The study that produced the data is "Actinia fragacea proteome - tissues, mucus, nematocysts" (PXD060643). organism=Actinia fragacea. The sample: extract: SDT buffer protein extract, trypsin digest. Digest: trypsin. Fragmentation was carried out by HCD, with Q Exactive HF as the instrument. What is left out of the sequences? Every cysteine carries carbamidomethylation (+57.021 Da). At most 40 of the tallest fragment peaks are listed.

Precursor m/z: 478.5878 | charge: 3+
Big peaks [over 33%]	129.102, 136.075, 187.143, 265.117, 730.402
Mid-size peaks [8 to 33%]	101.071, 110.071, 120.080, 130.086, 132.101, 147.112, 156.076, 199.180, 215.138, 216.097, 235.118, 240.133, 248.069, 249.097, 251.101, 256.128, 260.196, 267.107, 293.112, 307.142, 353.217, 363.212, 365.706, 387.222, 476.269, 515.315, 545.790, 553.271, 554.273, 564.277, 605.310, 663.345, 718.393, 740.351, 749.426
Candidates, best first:
1. TIEHGFPHKPSAL - 90%
PTMs: none | Elemental formula: C66H100N18O18 | Error: -3.3 ppm | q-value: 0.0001 | Measured neutral mass: 1432.742 Da | Cleavage: one end was not made by the enzyme
Peak assignments:
- Imm-H, 110.071
- Imm-F, 120.080
- y1, 132.101
- a2, 187.143
- b2, 215.138
- int PSA, 256.128
- int PHK, 363.212
- y4, 387.222
- y5, 515.315
- y10++, 545.790
- b10-NH3++, 564.277
- y7, 749.426